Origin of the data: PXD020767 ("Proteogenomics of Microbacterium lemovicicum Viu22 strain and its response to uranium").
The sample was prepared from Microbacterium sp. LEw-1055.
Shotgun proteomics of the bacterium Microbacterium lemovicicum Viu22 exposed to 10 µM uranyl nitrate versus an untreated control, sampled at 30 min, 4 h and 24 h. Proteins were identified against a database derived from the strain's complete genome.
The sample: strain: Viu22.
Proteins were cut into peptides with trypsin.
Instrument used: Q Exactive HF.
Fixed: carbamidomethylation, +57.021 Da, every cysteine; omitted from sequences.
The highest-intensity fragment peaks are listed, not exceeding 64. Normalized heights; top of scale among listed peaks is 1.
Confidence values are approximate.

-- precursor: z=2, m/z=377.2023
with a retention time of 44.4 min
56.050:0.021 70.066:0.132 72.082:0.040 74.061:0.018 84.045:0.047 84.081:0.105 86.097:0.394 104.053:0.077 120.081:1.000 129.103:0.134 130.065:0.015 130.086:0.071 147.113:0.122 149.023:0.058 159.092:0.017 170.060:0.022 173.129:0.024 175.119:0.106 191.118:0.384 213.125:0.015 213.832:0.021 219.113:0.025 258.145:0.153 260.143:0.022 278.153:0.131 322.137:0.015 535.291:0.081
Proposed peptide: AFSGLMK - probable, 95%
Modified residues: none; Theoretical neutral mass: 752.3891 Da; Share of listed intensity explained: 83%; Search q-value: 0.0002; Order not fixed by the main ion series: A1-F2, S3-L5
What each peak is:
120.081,imm. F
86.097,imm. L/I
191.118,a(2)
258.145,int(SGL)
129.103,y(1)-H2O
278.153,y(2)
147.113,y(1)
84.081,imm. K-NH3
535.291,y(5)
104.053,imm. M
130.086,y(1)-NH3
219.113,b(2)
260.143,y(2)-H2O